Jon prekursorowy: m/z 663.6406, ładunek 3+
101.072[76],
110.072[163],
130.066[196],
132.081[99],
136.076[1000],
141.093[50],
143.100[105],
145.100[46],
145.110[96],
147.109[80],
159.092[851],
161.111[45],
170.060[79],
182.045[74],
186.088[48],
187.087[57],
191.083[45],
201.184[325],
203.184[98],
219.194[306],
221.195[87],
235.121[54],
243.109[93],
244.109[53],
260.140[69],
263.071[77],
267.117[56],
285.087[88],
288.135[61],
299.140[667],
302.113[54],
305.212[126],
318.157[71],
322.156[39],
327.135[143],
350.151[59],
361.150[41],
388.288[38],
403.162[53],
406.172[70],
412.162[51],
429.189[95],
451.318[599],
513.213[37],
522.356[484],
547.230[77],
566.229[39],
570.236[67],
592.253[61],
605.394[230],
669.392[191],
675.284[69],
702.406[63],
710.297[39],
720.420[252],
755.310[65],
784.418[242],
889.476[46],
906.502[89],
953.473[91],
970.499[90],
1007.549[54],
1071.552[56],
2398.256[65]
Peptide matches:
#1 YYWGGQYTWDM[+15.9949]AK[+304.2054] - firm, 99%
Modified residues: oxidation on M11 and an iTRAQ 8-plex tag on K13
Elemental formula: C87[13C]7H125N20[15N]O25S
Explained intensity: 69%
Bond coverage: 10 of 12
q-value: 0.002
Protein match: Fibrinogen beta chain (FGB, P02675)
Taxon: Homo sapiens
Order not shown by the fragments: G5-Q6
Peaks accounted for: 451.318: y1; 522.356: y2; 669.392: y3; 784.418: y4; 970.499: y5; 1071.552: y6; 327.135: b2; 513.213: b3; 570.236: b4; 755.310: b6; 605.394: y3-CH4SO; 720.420: y4-CH4SO; 906.502: y5-CH4SO; 953.473: y5-NH3; 1007.549: y6-CH4SO; 299.140: a2; 186.088: int GQ; 243.109: int GGQ; 244.109: int WG; 260.140: int TW-CO; 263.071: int DM[+15.9949]; 288.135: int TW; 302.113: int WD; 322.156: int YW-CO; 350.151: int YW; 403.162: int TWD; 406.172: int GGQY; 429.189: int WGGQ; 566.229: int YTWD; 101.072: imm(Q); 136.076: imm(Y); 159.092: imm(W); 305.212: cleaved tag

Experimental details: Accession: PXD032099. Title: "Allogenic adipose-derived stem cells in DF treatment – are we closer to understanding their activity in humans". Sample species: Homo sapiens. Sample details: material: wound scraping; clinical group: neuropathic diabetic foot ulcer. The protease here was trypsin. Which instrument? Q Exactive. Peaks come from MaxQuant's processed lists, in which most multiply charged fragments are given as 1+.